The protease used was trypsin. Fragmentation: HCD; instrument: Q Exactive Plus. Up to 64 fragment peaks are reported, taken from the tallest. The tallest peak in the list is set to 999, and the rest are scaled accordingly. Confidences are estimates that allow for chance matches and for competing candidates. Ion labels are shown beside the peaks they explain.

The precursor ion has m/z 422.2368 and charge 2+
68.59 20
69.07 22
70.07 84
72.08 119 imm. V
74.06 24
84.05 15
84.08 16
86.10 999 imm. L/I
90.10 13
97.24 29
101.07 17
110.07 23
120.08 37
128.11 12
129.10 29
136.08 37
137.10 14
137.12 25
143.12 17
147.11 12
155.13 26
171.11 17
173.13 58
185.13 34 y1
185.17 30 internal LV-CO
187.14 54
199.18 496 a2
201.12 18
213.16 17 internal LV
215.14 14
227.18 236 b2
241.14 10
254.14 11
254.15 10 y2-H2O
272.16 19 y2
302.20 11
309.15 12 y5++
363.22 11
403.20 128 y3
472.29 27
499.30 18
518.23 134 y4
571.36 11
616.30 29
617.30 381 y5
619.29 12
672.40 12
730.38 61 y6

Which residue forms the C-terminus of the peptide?
R (arginine).

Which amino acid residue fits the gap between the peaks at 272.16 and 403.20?
It works out to 131.04, which fits methionine (M) (residue mass 131.04).

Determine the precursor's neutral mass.
842.459 Da, where the mass equals 2 times (m/z − 1.00728).

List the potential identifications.
ILVDMSR[+10.0083] (confidence 99%)

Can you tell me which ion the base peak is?
The signal at m/z 86.10 corresponds to imm. L/I, namely the immonium ion of leucine or isoleucine.

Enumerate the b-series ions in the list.
b2.